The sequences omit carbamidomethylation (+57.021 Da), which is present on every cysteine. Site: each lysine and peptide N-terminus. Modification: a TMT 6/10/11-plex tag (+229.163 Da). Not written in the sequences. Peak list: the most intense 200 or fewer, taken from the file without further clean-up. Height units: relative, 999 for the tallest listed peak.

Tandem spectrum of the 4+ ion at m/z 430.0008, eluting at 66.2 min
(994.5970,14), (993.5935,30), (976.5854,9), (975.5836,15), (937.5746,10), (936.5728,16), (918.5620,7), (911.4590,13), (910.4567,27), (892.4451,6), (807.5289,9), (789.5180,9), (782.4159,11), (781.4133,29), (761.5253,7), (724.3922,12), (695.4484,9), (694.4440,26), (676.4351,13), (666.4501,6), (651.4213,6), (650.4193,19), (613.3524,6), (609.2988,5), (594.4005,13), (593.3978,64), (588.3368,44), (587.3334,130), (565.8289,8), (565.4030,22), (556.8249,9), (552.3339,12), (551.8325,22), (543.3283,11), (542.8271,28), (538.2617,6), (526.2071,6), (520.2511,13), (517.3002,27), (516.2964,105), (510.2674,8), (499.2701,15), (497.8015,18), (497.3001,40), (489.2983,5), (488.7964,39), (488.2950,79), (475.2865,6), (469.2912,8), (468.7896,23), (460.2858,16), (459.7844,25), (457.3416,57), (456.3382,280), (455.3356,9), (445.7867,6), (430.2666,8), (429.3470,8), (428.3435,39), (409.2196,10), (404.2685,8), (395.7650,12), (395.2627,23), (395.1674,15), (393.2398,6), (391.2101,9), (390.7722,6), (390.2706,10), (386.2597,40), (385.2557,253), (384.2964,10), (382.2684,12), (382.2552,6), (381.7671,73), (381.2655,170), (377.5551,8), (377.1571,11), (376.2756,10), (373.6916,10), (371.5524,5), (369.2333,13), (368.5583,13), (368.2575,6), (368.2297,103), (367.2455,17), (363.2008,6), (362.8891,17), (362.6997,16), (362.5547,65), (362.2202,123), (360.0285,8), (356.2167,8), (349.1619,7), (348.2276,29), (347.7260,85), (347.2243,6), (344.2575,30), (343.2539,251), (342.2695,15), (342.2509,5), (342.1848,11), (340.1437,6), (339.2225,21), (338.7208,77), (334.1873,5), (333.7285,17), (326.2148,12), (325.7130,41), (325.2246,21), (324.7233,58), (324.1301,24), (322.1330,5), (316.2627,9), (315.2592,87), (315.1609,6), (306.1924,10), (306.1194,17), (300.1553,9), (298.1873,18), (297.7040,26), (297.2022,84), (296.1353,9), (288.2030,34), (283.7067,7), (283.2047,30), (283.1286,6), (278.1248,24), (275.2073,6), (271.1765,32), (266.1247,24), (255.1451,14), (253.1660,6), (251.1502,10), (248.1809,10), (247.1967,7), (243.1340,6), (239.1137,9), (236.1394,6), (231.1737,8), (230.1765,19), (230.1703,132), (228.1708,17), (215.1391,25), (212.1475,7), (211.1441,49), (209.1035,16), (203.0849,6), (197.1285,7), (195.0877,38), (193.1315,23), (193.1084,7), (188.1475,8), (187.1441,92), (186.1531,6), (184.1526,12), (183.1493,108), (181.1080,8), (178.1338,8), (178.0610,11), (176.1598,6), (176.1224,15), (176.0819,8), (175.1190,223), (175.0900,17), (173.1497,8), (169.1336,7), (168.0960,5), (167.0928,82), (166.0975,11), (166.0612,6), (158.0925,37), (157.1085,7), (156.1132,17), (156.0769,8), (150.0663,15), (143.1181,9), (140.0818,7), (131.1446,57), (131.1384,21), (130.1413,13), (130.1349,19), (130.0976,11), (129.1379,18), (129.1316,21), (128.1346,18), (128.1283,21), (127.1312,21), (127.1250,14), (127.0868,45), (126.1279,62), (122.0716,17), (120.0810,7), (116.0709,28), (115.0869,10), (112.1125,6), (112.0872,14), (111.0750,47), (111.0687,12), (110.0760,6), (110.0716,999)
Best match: LLHTLEGHAMPIR (confidence 0.99)
Mods: only the fixed ones | Formula: C74[13C]4H130N21[15N]O19S | Monoisotopic mass: 1715.9708 Da | Share of listed intensity explained: 78% | Cleavages seen: 12 of 12 | Measured neutral mass: 1715.974 Da | Residues the ladder does not order: none
Assignments:
imm H: 110.0716
b2: 456.3382
y3: 385.2557
b1: 343.2539
y1: 175.1190
intact tag: 230.1703
y5: 587.3334
internal PI-CO: 183.1493
y4: 516.2964
y3-NH3: 368.2297
internal TL-CO: 187.1441
a1: 315.2592
b4^2: 347.7260
b3^2: 297.2022
internal GH-CO: 167.0928
b7-H2O^2: 488.2950
b4-H2O^2: 338.7208
b3: 593.3978
tag reporter: 126.1279
b2 13C: 457.3416
tag reporter: 131.1446
internal PI: 211.1441
imm H 13C: 111.0750
y5 13C: 588.3368
b7^2: 497.3001
y3 13C: 386.2597
a2: 428.3435
b7-H2O^2 13C: 488.7964
internal GH: 195.0877
y1-NH3: 158.0925
y2: 288.2030
y2-NH3: 271.1765
b1 13C: 344.2575
b7: 993.5935
b4^2 13C: 348.2276
y7: 781.4133
y8: 910.4567
y4 13C: 517.3002
b4: 694.4440
b3^2 13C: 297.7040
b6-H2O^2: 459.7844
internal TL: 215.1391
internal EGH: 324.1301
internal GHA: 266.1247
b5-H2O^2: 395.2627
y3^2: 193.1315
b6^2: 468.7896
a3: 565.4030
tag reporter: 128.1283
tag reporter: 131.1384
tag reporter: 127.1312
tag reporter: 129.1316
b4-H2O^2 13C: 339.2225
tag reporter: 130.1349
b7^2 13C: 497.8015
tag reporter: 128.1346
tag reporter: 129.1379
y3-H2O: 367.2455
internal EGH-H2O: 306.1194
internal AM-CO: 175.0900
internal HA: 209.1035
y6^2: 362.6997
b6: 936.5728
b6-H2O^2 13C: 460.2858
b7-H2O: 975.5836
y4-NH3: 499.2701
internal EGHA: 395.1674
y1 13C: 176.1224
imm R-NH3: 112.0872
tag reporter: 127.1250
b7 13C: 994.5970
b3 13C: 594.4005
y3-NH3 13C: 369.2333
tag reporter: 130.1413
y8 13C: 911.4590
b4-H2O: 676.4351
y6: 724.3922
b5-H2O^2 13C: 395.7650
internal PI-CO 13C: 184.1526
internal MPI: 342.1848
y7 13C: 782.4159
b6 13C: 937.5746
internal LH: 251.1502
internal LEG: 300.1553
b5-H2O: 789.5180
b5: 807.5289
y7^2: 391.2101
internal HT: 239.1137
b8-H2O^2: 556.8249
b4 13C: 695.4484
b7-H2O 13C: 976.5854
a1 13C: 316.2627
intact tag 13C: 231.1737
internal HA-CO: 181.1080
b6^2 13C: 469.2912
b5^2: 404.2685
b8^2: 565.8289
internal TL-CO 13C: 188.1475
a2 13C: 429.3470
b8^3: 377.5551
b6-H2O: 918.5620
internal TL-H2O: 197.1285
y1-H2O: 157.1085
internal PI 13C: 212.1475
internal HAM: 340.1437
internal LE: 243.1340
y6^2 13C: 363.2008
internal AM: 203.0849
y8-H2O: 892.4451
a4: 666.4501
b7-H2O^2 13C2: 489.2983
internal GH-CO 13C: 168.0960

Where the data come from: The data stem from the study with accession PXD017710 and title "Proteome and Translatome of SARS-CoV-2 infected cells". The origin of the sample is Homo sapiens. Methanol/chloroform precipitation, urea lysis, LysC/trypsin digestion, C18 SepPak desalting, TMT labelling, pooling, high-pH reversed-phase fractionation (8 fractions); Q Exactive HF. Recorded for this sample: run type: fraction series; material: cells; fraction: 6. Digested with trypsin. Recorded with HCD fragmentation (instrument: Q Exactive HF).